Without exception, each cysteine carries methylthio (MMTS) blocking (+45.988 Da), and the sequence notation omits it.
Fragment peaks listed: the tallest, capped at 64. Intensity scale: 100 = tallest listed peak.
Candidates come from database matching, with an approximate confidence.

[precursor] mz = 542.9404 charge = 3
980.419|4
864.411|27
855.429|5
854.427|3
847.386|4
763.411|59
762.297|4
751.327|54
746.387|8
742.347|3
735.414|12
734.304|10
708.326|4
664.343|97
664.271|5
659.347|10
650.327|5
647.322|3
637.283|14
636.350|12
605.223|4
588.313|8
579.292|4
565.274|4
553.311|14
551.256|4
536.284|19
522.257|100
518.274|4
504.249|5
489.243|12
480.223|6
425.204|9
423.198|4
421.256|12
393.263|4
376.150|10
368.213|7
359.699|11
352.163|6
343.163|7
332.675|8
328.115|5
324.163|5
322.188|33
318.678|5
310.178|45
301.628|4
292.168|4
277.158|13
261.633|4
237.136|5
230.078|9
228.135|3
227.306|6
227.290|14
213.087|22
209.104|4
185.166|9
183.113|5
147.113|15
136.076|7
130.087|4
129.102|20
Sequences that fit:
- LAHVDQVINDPDYK, very strong, 99%
Monoisotopic mass: 1625.8049 Da | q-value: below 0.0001 | Measured neutral mass: 1625.799 Da
Matched peaks: 147.113 y1, 310.178 y2, 425.204 y3, 522.257 y4, 261.633 y4^2+, 637.283 y5, 751.327 y6, 864.411 y7, 322.188 b3, 421.256 b4, 536.284 b5, 664.343 b6, 332.675 b6^2+, 763.411 b7, 129.102 y1-H2O, 130.087 y1-NH3, 292.168 y2-H2O, 504.249 y4-H2O, 734.304 y6-NH3, 847.386 y7-NH3, 518.274 b5-H2O, 647.322 b6-NH3, 324.163 b6-NH3^2+, 746.387 b7-NH3, 650.327 b12-H2O^2+, 393.263 a4, 636.350 a6, 735.414 a7, 209.104 AH internal, 213.087 DP internal, 228.135 QV internal, 230.078 ND internal, 237.136 HV internal, 328.115 DPD internal, 343.163 VDQ internal, 352.163 HVD internal, 376.150 PDY internal, 423.198 AHVD internal, 480.223 HVDQ internal, 136.076 imm Y

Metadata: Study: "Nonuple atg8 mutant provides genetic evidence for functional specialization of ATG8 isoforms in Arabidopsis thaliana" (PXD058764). The sample analysed here came from Arabidopsis thaliana. Experimental condition: strain: Col-0; material: seedlings, 7-day-old; extract: streptavidin pull-down of biotinylated proteins, on-bead trypsin digest. The proteins were cleaved with trypsin. Spectra were acquired by HCD fragmentation; the instrument was Orbitrap Exploris 480.